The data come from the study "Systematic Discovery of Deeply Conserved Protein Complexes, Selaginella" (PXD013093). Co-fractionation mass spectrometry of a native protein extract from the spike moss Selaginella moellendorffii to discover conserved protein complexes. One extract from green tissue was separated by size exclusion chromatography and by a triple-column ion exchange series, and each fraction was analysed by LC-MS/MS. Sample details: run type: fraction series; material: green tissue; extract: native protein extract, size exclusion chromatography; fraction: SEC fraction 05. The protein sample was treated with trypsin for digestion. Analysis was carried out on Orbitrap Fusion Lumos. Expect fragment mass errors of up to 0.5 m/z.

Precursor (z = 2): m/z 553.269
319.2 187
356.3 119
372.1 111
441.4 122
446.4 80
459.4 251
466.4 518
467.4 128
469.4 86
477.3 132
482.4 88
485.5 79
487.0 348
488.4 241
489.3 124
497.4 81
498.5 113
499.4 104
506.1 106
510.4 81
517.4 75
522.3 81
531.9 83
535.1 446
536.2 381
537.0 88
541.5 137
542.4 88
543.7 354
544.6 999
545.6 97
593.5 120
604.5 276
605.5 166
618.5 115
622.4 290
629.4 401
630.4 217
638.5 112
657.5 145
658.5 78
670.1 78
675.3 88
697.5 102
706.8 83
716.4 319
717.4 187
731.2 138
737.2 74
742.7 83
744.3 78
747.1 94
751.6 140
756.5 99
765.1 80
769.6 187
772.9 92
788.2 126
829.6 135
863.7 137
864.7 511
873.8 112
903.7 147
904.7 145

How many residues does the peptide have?
The peptide has 9 residues.

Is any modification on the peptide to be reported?
No modification to report.

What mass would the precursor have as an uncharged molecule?
Using (m/z − 1.00728) × 2, the mass is 1104.523 Da.

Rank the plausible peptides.
EFLSYFGSR
Conf.: 99%
Next best: none found

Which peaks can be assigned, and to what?
y_3 (319.2) | y_4 (466.4) | y_4 13C (467.4) | b_4 (477.3) | precursor-H2O^2 (544.6) | b_5-H2O (622.4) | y_5 (629.4) | y_5 13C (630.4) | y_6 (716.4) | y_6 13C (717.4) | y_7 (829.6)

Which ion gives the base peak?
The peak at m/z 544.6 is assigned to precursor-H2O^2, which represents the whole peptide after loss of water.

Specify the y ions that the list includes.
y3, y4, y5, y6 and y7.

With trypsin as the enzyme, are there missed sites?
Count: 0.